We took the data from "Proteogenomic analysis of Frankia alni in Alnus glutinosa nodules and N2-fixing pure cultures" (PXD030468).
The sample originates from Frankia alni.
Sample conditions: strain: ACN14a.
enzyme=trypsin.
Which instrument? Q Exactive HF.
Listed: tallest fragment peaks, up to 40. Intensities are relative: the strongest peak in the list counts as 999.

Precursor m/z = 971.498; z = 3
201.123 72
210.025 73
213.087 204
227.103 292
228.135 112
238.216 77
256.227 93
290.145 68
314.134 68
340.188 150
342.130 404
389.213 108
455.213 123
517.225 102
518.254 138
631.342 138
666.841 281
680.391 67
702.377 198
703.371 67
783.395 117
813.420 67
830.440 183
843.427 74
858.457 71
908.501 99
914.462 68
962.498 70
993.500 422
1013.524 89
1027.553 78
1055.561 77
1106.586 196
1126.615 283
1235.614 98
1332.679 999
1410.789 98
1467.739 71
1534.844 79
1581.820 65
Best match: VIGPVVDVEFAPDELPEIYQALEVDR (confident)
Chemical formula: C133H206N30O43
Calculated monoisotopic mass: 2911.4855 Da
Species: Frankia alni
Measured neutral mass: 2911.472 Da
Residues whose order the peaks leave open: V1-D7, V8-E9, P12-E14, D25-R26
Peaks accounted for: 1332.679 [y11]; 993.500 [y8]; 342.130 [int. PDE]; 227.103 [int. PE]; 1126.615 [b11]; 666.841 [y11++]; 213.087 [int. PD]; 702.377 [y6]; 1106.586 [y9]; 830.440 [y7]; 340.188 [int. ELP]; 518.254 [y4]; 631.342 [y5]; 455.213 [int. PDEL]; 389.213 [y3]; 908.501 [b9]; 1235.614 [y10]; 1055.561 [b10]; 1467.739 [b14]; 290.145 [y2]; 813.420 [y7-NH3]; 680.391 [b7]